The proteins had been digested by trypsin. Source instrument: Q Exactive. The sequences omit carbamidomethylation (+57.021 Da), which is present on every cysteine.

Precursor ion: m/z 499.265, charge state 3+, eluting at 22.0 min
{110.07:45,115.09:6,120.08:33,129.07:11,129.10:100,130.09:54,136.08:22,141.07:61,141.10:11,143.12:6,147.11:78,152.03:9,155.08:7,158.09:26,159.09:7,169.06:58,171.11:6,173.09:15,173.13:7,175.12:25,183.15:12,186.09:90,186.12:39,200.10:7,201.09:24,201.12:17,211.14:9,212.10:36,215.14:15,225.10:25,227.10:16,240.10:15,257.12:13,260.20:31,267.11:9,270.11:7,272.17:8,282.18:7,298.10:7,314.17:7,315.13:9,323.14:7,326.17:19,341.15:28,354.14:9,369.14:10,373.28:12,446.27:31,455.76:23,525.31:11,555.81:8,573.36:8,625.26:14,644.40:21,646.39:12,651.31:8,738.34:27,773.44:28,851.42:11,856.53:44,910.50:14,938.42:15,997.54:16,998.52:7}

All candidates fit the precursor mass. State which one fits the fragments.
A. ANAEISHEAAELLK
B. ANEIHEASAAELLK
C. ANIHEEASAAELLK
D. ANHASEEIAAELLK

A
The number of matched b and y ions is 12 for A, 7 for B, 6 for C and 6 for D.

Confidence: firm
Fragment annotation: imm H (110.07); y1-H2O (129.10); y1-NH3 (130.09); y1 (147.11); a2 (158.09); b2-NH3 (169.06); b2 (186.09); b3-NH3 (240.10); b3 (257.12); y2 (260.20); internal AEI (314.17); internal NAE (315.13); internal SHE (354.14); b4-NH3 (369.14); y3 (373.28); y8^2 (455.76); y10^2 (555.81); y5 (573.36); y6 (644.40); y7 (773.44); y8 (910.50); y9 (997.54)